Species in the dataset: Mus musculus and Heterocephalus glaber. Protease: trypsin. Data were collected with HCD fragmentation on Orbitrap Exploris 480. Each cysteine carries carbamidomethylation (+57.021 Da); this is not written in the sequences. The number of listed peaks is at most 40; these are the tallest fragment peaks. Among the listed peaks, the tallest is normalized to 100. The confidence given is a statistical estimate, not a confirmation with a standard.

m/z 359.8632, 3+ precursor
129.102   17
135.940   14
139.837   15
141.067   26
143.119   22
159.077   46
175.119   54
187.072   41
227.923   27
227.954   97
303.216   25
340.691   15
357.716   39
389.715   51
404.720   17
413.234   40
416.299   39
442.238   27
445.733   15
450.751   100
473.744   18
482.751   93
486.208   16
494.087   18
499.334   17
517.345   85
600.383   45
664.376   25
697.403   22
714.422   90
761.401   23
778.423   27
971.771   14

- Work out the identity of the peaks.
  450.75 y8-CH4SO^2+, 482.75 y8^2+, 714.42 y6-CH4SO, 517.35 y4, 175.12 y1, 389.72 y6^2+, 600.38 y5-CH4SO, 416.30 y3, 357.72 y6-CH4SO^2+, 778.42 y6, 664.38 y5, 303.22 y2, 761.40 y6-NH3, 143.12 a2, 473.74 y8-H2O^2+, 499.33 y4-H2O

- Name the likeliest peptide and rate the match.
  LGENM[+15.9949]TLKR - secure, 99%

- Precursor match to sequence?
  Calc. m/z 359.8622, error +2.7 ppm.

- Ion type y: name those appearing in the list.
  y1, y2, y3, y4, y5, y6 and y8.